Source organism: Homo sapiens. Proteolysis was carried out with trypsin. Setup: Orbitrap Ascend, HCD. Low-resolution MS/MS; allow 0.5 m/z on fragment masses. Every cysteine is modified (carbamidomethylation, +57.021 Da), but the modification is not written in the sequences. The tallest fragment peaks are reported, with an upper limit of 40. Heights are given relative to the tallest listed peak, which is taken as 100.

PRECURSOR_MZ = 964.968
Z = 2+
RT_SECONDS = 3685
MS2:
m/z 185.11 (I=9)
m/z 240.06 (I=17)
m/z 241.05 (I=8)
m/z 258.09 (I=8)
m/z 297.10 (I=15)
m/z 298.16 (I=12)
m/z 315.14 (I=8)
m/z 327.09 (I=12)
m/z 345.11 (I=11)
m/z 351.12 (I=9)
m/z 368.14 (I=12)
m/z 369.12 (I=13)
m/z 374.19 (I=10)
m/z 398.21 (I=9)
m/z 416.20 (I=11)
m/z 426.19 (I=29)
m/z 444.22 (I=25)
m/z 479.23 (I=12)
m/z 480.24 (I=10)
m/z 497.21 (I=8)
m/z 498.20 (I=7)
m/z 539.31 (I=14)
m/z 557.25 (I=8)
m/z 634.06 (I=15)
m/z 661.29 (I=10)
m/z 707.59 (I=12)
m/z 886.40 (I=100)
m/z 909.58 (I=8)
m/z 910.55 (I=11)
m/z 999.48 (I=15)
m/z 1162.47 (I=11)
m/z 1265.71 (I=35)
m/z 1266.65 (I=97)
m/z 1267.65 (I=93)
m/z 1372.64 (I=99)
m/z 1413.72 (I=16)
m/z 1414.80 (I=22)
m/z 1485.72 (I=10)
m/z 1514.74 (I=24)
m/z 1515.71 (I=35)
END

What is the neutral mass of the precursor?
A neutral mass of 1927.921 Da follows from (m/z − 1.00728) × 2.

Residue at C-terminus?
That is lysine (K).

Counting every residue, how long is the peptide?
Residues: 17.

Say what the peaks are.
315.14 [y2 +CK[Label:13C(6)15N(2)]] | 661.29 [y5 +CGE] | 886.40 [y7 +PQ] | 999.48 [y8 +I] | 1162.47 [y9 +Y] | 1372.64 [y11 +PL] | 345.11 [b4] | 557.25 [b6 +VI] | 297.10 [y2-H2O] | 327.09 [b4-H2O] | 539.31 [b6-H2O] | 416.20 [a5] | 426.19 [b5-H2O or y3-H2O] | 444.22 [y3 or b5] | 1485.72 [y12 or b14]

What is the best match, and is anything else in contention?
AGDTVIPLYIPQCGECK[Label:13C(6)15N(2)]
P(correct): 98%

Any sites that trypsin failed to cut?
Zero.

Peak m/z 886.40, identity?
You are looking at y7 at m/z 886.40, which corresponds to the last 7 residues (PQCGECK), charge 1+.

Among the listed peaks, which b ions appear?
b4 and b6.